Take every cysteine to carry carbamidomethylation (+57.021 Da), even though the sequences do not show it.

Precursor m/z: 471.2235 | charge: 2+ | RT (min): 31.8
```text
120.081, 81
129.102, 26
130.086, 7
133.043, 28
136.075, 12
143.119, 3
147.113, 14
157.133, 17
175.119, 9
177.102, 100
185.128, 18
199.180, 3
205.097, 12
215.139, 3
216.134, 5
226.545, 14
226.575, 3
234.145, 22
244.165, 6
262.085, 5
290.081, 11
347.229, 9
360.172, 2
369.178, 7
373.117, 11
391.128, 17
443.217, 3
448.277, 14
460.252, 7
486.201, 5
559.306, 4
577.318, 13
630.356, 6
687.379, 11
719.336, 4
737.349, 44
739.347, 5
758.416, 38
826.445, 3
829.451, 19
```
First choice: GFCETLSK - confident, 99%
PTMs: only the fixed ones; Calculated mass: 940.4324 Da; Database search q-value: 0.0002; Species: Fervidobacterium pennivorans; Precursor neutral mass: 940.432 Da; Stretches of unproven order: G1-F2
Matched peaks:
- 120.08: imm F
- 129.10: y1-H2O
- 130.09: y1-NH3
- 133.04: imm C(cam)
- 147.11: y1
- 177.10: a2
- 205.10: b2
- 215.14: int. TL
- 216.13: y2-H2O
- 234.15: y2
- 262.09: int. CE-CO
- 290.08: int. CE
- 347.23: y3
- 360.17: y6-H2O(2+)
- 369.18: y6(2+)
- 373.12: int. CET-H2O
- 391.13: int. CET
- 448.28: y4
- 559.31: y5-H2O
- 577.32: y5
- 719.34: y6-H2O
- 737.35: y6
Likely co-fragmented peptide: IAAGGIGVER, 2+, precursor 471.77. Ions: y1 175.12, b2 185.13, y4 460.25, y6 630.36, y7 687.38, y8 758.42, y9 829.45

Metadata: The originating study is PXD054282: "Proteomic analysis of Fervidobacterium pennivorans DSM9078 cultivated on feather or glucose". The sample was sourced from Fervidobacterium pennivorans DSM 9078. Recorded for this sample: strain: DSM 9078; genome: CP003260. Proteins were cut into peptides with trypsin. Acquisition was done on Orbitrap Exploris 480.